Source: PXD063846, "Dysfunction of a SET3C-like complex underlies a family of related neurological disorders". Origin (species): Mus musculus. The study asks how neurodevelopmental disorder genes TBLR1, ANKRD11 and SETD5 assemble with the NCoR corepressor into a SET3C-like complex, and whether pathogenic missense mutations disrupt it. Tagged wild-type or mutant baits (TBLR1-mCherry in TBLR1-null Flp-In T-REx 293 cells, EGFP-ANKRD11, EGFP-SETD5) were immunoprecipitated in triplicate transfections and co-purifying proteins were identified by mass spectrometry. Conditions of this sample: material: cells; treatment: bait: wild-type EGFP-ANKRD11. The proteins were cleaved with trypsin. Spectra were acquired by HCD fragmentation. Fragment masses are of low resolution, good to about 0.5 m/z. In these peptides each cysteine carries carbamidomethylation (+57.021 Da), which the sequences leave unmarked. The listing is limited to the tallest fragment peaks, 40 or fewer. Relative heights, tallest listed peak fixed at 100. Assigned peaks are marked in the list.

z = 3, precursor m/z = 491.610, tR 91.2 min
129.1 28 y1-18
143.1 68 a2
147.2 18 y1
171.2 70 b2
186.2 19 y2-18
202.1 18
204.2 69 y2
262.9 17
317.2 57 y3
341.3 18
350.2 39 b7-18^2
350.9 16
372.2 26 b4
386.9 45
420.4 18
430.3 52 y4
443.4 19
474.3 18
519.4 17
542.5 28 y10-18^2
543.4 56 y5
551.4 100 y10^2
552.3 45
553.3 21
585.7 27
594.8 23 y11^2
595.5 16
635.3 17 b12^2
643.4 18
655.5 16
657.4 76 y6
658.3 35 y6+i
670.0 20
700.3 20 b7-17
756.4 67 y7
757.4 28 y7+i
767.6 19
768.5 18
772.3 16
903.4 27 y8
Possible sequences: {"VANSPTM[Oxidation]VNLLLGK": 0.99}
Modified residues: oxidation on M7 | Formula: C64H113N17O20S | Calculated mass: 1471.8069 Da | Intensity explained: 70% | Bond coverage: 11 of 13 | Source protein: Ankyrin repeat domain-containing protein 11 (Ankrd11, E9Q4F7) | Protein positions: 273-286 | Observed mass: 1471.808 Da